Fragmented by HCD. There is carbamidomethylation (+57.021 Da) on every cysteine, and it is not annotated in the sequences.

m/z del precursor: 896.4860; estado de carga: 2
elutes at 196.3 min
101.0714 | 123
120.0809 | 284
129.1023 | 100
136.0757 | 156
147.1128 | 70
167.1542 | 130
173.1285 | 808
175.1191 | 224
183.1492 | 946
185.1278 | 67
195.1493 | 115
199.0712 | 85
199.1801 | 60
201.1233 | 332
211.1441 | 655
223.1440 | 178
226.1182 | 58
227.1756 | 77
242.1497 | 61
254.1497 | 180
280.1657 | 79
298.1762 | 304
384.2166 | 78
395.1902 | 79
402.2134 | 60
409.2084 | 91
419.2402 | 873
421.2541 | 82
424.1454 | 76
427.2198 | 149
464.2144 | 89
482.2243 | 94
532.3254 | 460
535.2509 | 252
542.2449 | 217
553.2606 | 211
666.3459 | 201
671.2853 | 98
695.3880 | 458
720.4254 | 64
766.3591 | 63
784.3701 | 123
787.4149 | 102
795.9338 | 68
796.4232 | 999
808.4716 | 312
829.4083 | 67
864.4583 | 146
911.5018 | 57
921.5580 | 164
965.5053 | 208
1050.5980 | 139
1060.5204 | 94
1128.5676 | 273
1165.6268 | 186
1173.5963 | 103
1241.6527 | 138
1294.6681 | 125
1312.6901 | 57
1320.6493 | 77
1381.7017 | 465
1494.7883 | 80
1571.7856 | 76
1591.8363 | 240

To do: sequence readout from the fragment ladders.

In neutral form, the 2+ precursor at m/z 896.4860 has a mass of 1790.957 Da.

y-ion ladder, read starting at the C-terminus, from H2O plus a proton (19.018):
y1 175.1191: +156.1013 = R
y3 419.2402: +244.1211 = a gap that could be F + P, or L/I + M
y4 532.3254: +113.0852 = L/I
y5 695.3880: +163.0626 = Y
y6 808.4716: +113.0836 = L/I
y7 921.5580: +113.0864 = L/I
y8 1050.5980: +129.0400 = a mass that would fit E
y9 1165.6268: +115.0288 = D
y10 1294.6681: +129.0413 = E
y11 1381.7017: +87.0336 = S
y12 1494.7883: +113.0866 = L/I
y13 1591.8363: +97.0480 = P
Going from the last y ion to the whole peptide (MH+): 200.13 = a gap that could be L/I + S, or T + V

We read the b series from the N-terminus, starting from a proton (1.007):
b2 201.1233: +200.1160 = a gap that could be L/I + S, or T + V
b3 298.1762: +97.0529 = P

Together the steps give {200.1160}PLSED{129.0400}LLYL{244.1211}R, with each open stretch written as its mass. L = Leu or Ile.

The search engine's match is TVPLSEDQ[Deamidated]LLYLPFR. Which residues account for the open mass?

200.1160 Da is TV, whose residues add up to 200.116.
129.0400 Da is Q[Deamidated], whose residues add up to 129.043.
244.1211 Da is PF, whose residues add up to 244.121.
Its calculated mass is 1790.945 Da, and the precursor gives 1790.957.

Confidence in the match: 0.99
Identified fragments: {"imm(F)": 120.0809, "imm(Y)": 136.0757, "a2": 173.1285, "y1": 175.1191, "PL-CO internal": 183.1492, "LL-CO internal": 199.1801, "b2": 201.1233, "PL internal": 211.1441, "LL internal": 227.1756, "b3-H2O": 280.1657, "b3": 298.1762, "y3-NH3": 402.2134, "y3": 419.2402, "PLSE internal": 427.2198, "y4": 532.3254, "PLSED internal": 542.2449, "PLSEDQ[Deamidated] internal": 671.2853, "y5": 695.3880, "y13-H2O^2": 787.4149, "y13^2": 796.4232, "y6": 808.4716, "y7": 921.5580, "y8": 1050.5980, "y9": 1165.6268, "y10": 1294.6681, "y11": 1381.7017, "y12": 1494.7883, "y13": 1591.8363}